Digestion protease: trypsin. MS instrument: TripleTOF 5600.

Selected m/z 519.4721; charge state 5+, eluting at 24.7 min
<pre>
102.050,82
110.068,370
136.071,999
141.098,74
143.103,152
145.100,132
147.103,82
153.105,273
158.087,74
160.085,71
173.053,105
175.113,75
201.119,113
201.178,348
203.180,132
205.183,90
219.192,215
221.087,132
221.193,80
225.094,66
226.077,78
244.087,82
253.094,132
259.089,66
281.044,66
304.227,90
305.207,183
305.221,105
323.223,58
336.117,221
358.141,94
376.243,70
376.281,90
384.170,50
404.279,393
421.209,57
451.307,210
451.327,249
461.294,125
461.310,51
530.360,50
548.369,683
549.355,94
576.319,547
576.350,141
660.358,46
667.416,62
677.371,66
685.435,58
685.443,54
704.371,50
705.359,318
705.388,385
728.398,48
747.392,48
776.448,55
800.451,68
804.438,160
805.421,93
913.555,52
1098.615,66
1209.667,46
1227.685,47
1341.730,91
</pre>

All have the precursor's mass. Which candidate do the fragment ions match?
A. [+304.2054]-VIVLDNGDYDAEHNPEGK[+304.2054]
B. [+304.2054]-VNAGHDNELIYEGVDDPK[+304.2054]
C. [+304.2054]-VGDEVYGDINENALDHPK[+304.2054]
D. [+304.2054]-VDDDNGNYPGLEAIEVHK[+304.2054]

C

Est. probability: 99%
Fragment assignments: 336.117 is YGD internal | 376.281 is a1 | 404.279 is b1 | 451.327 is y1 | 461.310 is b2 | 530.360 is y2-H2O | 548.369 is y2 | 576.319 is b3 | 667.416 is y3-H2O | 677.371 is a4 | 685.435 is y3 | 705.359 is b4 | 776.448 is a5 | 800.451 is y4 | 804.438 is b5 | 805.421 is y12-NH3++ | 913.555 is y5 | 1098.615 is y7 | 1209.667 is y8-H2O | 1227.685 is y8 | 1341.730 is y9